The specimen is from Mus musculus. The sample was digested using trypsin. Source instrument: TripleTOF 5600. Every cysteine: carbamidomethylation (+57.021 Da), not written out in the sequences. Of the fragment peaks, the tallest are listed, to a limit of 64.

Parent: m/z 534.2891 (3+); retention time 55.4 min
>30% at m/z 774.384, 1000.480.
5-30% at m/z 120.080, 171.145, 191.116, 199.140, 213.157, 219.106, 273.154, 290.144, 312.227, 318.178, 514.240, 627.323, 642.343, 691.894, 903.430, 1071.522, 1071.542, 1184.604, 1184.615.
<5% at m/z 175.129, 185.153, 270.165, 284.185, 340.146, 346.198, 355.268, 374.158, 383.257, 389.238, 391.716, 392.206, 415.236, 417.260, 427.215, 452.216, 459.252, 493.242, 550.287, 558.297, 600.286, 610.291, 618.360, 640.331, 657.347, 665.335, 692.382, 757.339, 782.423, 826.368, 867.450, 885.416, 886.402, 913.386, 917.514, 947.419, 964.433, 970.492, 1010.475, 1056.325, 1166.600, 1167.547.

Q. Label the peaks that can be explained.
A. 120.080 immonium F, 191.116 a2, 213.157 int VL, 290.144 y2, 312.227 int VVL, 318.178 b3, 452.216 y7²⁺, 514.240 y4, 610.291 y5-NH3, 627.323 y5, 642.343 y11²⁺, 774.384 y6, 885.416 y7-H2O, 886.402 y7-NH3, 903.430 y7, 1000.480 y8, 1071.522 y9, 1166.600 y10-H2O, 1184.604 y10

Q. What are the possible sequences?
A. AFVVLAPEFLSHDR, 99%